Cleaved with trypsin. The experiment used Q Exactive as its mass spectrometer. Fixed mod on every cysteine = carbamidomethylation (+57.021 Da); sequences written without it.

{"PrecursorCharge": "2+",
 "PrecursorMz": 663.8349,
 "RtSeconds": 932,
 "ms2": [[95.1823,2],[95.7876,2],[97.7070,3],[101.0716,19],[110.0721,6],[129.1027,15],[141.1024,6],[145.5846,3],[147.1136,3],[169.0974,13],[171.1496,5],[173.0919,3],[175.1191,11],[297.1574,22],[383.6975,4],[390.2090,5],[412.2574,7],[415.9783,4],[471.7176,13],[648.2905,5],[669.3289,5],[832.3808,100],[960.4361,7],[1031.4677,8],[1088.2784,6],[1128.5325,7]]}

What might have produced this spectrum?
VVPAQPSEEGSAR, firm, 99%

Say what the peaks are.
101.0716: immonium Q, 141.1024: internal PA-CO, 169.0974: internal PA, 171.1496: a2, 175.1191: y1, 297.1574: internal PAQ, 390.2090: y4, 471.7176: y9-H2O²⁺, 648.2905: y6, 832.3808: y8, 960.4361: y9, 1031.4677: y10, 1128.5325: y11

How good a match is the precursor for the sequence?
With a calculated m/z of 663.8360, the error comes to -1.7 ppm.

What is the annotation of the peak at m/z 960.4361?
The peak at m/z 960.4361 comes from y9, that is, the last 9 residues (QPSEEGSAR), charge 1+.